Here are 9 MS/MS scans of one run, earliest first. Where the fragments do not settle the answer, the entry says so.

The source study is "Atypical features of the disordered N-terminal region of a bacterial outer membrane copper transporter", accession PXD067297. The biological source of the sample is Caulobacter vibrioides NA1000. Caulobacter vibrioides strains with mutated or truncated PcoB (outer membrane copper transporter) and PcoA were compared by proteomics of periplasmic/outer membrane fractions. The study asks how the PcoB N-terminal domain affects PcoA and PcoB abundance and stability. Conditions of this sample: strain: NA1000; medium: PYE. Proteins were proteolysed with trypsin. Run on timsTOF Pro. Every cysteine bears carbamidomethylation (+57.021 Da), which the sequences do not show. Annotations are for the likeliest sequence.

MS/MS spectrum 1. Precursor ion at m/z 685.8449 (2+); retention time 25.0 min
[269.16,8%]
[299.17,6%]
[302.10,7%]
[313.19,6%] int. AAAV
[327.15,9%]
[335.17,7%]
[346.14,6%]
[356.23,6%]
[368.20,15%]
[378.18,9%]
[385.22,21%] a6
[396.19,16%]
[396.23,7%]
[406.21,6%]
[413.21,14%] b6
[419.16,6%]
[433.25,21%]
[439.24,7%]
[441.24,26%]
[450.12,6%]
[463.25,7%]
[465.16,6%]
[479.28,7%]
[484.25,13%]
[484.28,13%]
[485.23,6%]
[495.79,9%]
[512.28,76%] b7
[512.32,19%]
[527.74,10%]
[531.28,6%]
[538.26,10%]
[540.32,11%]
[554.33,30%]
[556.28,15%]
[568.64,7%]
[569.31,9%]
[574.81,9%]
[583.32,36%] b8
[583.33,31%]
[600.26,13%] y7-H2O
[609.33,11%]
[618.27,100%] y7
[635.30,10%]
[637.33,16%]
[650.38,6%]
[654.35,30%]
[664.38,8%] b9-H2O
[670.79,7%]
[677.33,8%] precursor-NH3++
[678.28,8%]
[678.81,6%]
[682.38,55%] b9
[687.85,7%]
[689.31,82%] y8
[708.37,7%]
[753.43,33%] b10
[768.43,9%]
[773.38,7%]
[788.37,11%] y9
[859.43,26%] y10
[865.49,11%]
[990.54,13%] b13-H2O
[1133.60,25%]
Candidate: AAGAAAVAVAPGTASAD, 0.90
Precursor error: -6.2 ppm; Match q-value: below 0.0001; Protein: Transcriptional regulator xylR (xylR, A0A0H3CCI6); Observed mass: 1369.675 Da; Cleavage: one end was not made by the enzyme

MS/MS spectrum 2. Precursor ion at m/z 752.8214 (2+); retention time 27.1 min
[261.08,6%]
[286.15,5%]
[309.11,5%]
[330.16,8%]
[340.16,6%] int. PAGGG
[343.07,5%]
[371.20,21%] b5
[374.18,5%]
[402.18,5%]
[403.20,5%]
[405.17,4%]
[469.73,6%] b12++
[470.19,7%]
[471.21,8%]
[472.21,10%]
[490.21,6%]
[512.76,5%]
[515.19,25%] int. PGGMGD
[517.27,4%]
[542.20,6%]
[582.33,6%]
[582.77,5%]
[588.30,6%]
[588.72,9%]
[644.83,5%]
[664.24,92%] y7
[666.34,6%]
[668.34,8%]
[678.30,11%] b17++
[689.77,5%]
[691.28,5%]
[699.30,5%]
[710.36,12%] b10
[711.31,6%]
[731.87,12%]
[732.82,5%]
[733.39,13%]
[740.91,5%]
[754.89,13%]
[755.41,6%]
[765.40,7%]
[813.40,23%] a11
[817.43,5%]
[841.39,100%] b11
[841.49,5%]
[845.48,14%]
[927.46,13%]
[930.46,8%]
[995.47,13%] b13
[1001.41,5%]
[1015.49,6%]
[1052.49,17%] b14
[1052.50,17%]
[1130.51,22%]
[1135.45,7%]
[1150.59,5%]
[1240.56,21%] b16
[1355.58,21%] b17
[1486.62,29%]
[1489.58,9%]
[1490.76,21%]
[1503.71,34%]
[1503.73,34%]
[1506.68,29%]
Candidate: KGGGAPAGGGMPGGMGDM, 0.90
Precursor error: +0.9 ppm; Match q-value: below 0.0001; Protein: Chaperonin GroEL (groEL, B8H163); Observed mass: 1503.628 Da; Cleavage: one end was not made by the enzyme

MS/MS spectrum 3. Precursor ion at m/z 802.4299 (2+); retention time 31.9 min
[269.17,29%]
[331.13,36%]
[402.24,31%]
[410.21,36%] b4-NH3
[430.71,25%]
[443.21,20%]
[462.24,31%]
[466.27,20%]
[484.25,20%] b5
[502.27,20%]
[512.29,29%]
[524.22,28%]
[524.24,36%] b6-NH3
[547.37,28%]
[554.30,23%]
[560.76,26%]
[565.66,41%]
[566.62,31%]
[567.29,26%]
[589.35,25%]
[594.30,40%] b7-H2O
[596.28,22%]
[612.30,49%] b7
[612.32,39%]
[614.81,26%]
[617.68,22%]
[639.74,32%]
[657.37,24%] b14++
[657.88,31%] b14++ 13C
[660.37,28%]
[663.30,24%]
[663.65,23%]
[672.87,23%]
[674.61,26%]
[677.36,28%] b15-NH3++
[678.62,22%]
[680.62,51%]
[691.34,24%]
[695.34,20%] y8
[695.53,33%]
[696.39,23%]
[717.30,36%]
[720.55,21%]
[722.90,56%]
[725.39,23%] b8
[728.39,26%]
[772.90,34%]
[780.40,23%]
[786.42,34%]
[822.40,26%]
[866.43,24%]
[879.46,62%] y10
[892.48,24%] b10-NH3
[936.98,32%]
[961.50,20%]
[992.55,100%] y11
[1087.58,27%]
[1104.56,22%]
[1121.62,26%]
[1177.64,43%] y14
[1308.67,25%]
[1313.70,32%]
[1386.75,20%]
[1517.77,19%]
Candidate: VNVNGGAIAIGHPIGASG, 0.85
Precursor error: -1.6 ppm; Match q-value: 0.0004; Protein: Acetyl-CoA acetyltransferase (CCNA_00544, A0A0H3C5Q0); Observed mass: 1602.845 Da; Cleavage: one end was not made by the enzyme

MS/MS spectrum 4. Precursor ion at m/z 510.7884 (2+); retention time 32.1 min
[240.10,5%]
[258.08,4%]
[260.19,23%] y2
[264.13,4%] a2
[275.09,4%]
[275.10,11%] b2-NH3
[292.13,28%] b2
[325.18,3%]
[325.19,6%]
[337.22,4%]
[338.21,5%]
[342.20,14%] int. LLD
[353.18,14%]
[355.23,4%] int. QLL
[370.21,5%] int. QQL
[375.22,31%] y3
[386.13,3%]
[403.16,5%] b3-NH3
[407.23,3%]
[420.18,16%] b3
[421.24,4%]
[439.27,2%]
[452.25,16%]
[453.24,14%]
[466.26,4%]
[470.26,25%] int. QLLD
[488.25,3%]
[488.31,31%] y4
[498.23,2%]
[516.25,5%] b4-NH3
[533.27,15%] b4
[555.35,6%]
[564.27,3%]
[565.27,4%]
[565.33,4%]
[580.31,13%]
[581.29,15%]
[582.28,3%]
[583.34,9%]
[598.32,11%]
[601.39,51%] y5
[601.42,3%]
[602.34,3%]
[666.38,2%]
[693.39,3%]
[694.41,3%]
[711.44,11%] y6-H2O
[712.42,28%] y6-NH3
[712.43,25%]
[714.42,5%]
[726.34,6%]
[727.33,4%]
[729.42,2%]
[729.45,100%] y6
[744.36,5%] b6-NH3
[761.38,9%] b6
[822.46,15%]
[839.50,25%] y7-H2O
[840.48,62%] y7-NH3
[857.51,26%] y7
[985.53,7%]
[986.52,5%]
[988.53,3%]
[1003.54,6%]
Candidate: YQQLLDIK, 0.99
Precursor error: -2.8 ppm; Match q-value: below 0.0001; Protein: Keratin, type I cytoskeletal 10 (KRT10, P13645); Observed mass: 1019.562 Da; Cleavage: one end was not made by the enzyme

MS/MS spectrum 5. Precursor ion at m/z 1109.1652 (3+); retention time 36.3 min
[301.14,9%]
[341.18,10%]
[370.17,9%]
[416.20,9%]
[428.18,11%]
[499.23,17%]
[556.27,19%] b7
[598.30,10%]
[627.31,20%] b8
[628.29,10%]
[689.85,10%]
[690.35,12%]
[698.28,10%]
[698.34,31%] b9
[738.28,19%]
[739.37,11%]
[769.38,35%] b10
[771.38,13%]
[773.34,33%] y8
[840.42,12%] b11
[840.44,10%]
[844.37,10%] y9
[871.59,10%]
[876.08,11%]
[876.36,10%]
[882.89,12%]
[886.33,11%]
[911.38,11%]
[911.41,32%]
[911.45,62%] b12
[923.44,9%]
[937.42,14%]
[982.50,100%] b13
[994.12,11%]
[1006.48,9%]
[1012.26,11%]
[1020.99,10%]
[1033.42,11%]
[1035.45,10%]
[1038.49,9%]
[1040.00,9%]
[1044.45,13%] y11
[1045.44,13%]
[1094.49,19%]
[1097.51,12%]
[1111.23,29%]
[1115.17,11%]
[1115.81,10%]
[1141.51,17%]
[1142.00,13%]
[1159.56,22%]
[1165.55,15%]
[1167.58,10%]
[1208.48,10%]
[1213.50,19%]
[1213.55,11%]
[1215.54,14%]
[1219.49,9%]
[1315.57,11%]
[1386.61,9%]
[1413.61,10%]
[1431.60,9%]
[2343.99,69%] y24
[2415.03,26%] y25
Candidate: AAAAEAAAAAAAAPAVEEAPAEEAPAAEAPAEEAAEG + a potassium ion in place of a proton (+37.956 Da) (site open), 0.40
Observed mass: 3324.474 Da

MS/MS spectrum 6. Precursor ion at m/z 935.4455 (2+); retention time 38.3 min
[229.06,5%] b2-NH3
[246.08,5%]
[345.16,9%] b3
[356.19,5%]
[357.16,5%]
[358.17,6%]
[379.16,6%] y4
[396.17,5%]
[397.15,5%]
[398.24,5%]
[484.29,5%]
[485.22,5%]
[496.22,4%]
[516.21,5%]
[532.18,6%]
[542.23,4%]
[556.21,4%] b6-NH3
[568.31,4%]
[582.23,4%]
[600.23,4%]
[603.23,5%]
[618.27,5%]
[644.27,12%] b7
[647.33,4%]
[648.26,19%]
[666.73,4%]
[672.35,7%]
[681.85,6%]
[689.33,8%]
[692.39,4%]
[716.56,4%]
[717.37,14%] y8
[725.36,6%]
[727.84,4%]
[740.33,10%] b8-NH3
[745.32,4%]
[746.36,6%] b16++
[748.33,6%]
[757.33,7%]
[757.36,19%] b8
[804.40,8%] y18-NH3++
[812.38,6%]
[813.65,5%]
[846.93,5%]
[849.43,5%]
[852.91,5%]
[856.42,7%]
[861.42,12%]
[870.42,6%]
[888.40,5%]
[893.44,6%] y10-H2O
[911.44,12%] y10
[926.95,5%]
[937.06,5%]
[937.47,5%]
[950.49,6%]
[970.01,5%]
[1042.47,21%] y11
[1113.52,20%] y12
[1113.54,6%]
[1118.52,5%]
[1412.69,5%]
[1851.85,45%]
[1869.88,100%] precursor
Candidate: MNVNGGAIAMGHPLGATGAM, 0.90
Precursor error: +3.7 ppm; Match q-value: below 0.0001; Protein: 3-ketoacyl-CoA thiolase (CCNA_00075, A0A0H3C565); Observed mass: 1868.876 Da; Cleavage: one end was not made by the enzyme

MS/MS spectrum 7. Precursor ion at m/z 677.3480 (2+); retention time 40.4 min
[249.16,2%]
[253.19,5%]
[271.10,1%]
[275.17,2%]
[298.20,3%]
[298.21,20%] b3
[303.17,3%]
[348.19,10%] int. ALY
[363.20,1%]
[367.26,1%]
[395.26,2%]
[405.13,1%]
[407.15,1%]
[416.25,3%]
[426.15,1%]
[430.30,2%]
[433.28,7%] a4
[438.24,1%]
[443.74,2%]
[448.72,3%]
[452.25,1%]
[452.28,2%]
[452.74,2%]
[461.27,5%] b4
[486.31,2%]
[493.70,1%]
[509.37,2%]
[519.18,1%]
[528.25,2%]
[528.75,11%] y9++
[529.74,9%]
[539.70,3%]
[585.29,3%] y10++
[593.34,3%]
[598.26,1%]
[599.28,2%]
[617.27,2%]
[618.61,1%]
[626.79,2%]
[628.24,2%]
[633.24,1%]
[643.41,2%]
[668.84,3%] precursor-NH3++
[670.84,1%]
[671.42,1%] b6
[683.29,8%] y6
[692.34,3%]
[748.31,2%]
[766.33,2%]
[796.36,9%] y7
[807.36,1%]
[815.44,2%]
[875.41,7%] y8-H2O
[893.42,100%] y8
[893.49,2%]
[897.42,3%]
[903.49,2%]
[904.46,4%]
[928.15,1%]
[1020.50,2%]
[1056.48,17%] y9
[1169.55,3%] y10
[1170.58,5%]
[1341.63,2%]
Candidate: LALYPLGSCTMK, 0.90
Precursor error: -1.3 ppm; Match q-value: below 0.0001; Protein: Probable glycine dehydrogenase (decarboxylating) subunit 2 (gcvPB, Q9A354); Observed mass: 1352.681 Da; Cleavage: one end was not made by the enzyme

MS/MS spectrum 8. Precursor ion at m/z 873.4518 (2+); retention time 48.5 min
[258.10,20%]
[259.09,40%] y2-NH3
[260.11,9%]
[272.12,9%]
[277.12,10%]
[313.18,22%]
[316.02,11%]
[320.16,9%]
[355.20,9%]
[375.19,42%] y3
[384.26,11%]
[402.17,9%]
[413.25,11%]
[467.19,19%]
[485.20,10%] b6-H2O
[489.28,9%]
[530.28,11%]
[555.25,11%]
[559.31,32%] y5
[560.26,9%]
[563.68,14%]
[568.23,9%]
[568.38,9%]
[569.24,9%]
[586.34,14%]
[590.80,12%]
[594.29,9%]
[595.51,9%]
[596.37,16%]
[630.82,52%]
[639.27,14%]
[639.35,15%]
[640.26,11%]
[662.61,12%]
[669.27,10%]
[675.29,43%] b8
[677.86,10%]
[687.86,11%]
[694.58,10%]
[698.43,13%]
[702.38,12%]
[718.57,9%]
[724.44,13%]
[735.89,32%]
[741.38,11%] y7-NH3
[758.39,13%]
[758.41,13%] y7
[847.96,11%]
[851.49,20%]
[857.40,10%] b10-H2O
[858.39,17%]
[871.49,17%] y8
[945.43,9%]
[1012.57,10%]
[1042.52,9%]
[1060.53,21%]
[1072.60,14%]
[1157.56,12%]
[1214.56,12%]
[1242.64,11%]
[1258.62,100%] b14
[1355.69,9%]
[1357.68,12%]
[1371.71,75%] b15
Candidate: AGDGTTTATVLAQAIVQE, 0.90
Precursor error: +2.7 ppm; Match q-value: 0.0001; Protein: Chaperonin GroEL (groEL, B8H163); Observed mass: 1744.889 Da; Cleavage: one end was not made by the enzyme

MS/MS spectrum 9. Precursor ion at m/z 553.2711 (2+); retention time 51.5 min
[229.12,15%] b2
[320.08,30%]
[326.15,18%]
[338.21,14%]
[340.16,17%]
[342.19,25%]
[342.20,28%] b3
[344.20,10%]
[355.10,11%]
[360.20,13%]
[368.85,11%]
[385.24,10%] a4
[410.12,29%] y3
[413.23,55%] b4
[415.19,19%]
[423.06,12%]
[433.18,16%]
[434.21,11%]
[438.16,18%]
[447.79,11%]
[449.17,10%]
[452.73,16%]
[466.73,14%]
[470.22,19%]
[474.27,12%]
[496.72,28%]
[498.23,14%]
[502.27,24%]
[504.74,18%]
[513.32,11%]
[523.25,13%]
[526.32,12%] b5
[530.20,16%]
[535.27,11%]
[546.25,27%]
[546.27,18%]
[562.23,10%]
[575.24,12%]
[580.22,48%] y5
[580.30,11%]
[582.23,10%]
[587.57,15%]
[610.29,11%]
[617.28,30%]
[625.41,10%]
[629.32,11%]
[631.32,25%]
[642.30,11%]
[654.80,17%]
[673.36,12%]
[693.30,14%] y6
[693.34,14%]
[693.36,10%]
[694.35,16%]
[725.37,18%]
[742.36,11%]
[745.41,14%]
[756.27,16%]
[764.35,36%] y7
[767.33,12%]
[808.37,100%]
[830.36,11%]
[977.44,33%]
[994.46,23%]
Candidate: DIIAILGM(+15.99)DE, 0.95
Precursor error: -8.7 ppm; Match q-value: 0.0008; Protein: ATP synthase subunit beta (atpD, Q9A2V9); Observed mass: 1104.528 Da; Cleavage: one end was not made by the enzyme